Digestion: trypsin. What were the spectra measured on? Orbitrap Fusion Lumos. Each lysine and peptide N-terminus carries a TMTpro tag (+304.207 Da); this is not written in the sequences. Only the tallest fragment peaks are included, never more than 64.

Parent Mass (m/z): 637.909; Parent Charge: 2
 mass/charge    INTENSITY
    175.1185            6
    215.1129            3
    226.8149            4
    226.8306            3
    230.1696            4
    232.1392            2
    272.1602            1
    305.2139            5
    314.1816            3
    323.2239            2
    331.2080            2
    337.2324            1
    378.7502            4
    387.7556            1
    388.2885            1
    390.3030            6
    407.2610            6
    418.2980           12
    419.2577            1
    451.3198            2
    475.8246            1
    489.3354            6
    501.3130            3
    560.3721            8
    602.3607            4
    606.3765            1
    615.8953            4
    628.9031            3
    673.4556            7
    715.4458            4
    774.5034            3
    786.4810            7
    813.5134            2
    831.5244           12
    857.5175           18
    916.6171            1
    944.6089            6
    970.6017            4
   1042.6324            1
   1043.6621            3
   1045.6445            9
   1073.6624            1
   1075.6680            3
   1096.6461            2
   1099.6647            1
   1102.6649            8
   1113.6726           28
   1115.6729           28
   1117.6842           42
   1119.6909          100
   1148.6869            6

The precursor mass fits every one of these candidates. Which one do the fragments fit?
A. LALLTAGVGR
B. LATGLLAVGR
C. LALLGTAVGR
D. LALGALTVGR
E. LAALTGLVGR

E, i.e. LAALTGLVGR. b and y ions matched to peaks: 9 for A, 9 for B, 9 for C, 9 for D and 15 for E.

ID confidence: near certain, 99%
Fragment assignments: 175.1185 = y1, 232.1392 = y2, 331.2080 = y3, 501.3130 = y5, 602.3607 = y6, 715.4458 = y7, 786.4810 = y8, 857.5175 = y9, 418.2980 = b1, 489.3354 = b2, 560.3721 = b3, 673.4556 = b4, 774.5034 = b5, 831.5244 = b6, 944.6089 = b7, 215.1129 = y2-NH3, 314.1816 = y3-NH3, 813.5134 = b6-H2O, 390.3030 = a1, 916.6171 = a7, 628.9031 = precursor-H2O++, 272.1602 = int LTG, 305.2139 = intact tag